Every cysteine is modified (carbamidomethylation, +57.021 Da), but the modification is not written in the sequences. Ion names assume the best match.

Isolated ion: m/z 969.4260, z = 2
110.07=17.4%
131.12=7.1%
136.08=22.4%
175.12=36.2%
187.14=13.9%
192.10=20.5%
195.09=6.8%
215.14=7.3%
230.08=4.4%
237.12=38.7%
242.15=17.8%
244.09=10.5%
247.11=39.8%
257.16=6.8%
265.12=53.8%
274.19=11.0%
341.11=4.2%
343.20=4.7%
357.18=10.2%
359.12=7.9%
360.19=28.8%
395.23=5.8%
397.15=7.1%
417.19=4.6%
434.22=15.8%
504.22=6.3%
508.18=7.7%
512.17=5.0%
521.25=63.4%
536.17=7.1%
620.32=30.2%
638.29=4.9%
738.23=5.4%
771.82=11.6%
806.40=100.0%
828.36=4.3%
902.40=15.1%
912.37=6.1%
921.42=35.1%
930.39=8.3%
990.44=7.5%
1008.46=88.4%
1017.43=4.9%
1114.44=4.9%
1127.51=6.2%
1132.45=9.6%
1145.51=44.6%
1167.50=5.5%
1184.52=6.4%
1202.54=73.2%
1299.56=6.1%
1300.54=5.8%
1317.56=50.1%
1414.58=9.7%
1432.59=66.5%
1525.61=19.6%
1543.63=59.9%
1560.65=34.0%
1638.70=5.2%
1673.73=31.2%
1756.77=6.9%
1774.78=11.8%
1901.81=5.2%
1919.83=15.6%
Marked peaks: 175.12 [y1]; 274.19 [y2]; 434.22 [y3]; 521.25 [y4]; 620.32 [y5]; 806.40 [y6]; 921.42 [y7]; 1008.46 [y8]; 1145.51 [y9]; 1202.54 [y10]; 1317.56 [y11]; 1432.59 [y12]; 1560.65 [y13]; 1673.73 [y14]; 1774.78 [y15]; 265.12 [b2]; 930.39 [b8]; 1017.43 [b9]; 1132.45 [b10]; 257.16 [y2-NH3]; 417.19 [y3-NH3]; 504.22 [y4-NH3]; 990.44 [y8-H2O]; 1127.51 [y9-H2O]; 1184.52 [y10-H2O]; 1299.56 [y11-H2O]; 1414.58 [y12-H2O]; 1543.63 [y13-NH3]; 771.82 [y13-H2O(2+)]; 828.36 [y14-H2O(2+)]; 1756.77 [y15-H2O]; 247.11 [b2-H2O]; 360.19 [b3-H2O]; 1114.44 [b10-H2O]; 237.12 [a2]; 902.40 [a8]; 187.14 [int(TI-CO)]; 195.09 [int(GH)]; 215.14 [int(TI)]; 242.15 [int(IQ)]; 244.09 [int(QD)]; 343.20 [int(TIQ)]; 357.18 [int(IQD)]; 359.12 [int(QDD)]; 397.15 [int(DGHS)]; 110.07 [imm H]; 136.08 [imm Y]
Leading candidate: YTIQDDGHSDWVSCVR
Certainty: secure
Also possible: -
Mods: only the fixed ones; Theoretical neutral mass: 1936.8374 Da; Precursor error: +0.0 ppm; Share of listed intensity explained: 90%; Bond coverage: 15 of 15; Protein match: Small ribosomal subunit protein RACK1 (LOC118272196, A0A2H1WAA4); Residues: 140-155; Taxon: Spodoptera frugiperda; Observed mass: 1936.837 Da; Order not shown by the fragments: none

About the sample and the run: Species listed for the study: Spodoptera frugiperda and Trichoplusia ni. The sample: strain: Sf21; material: cells; extract: tryptic peptides, high pH reversed-phase prefractionated; method: MaxQuant Andromeda peak list, HCD FTMS. The enzyme used for digestion was trypsin. Fragments with a clear isotope pattern were recalculated as singly charged ions.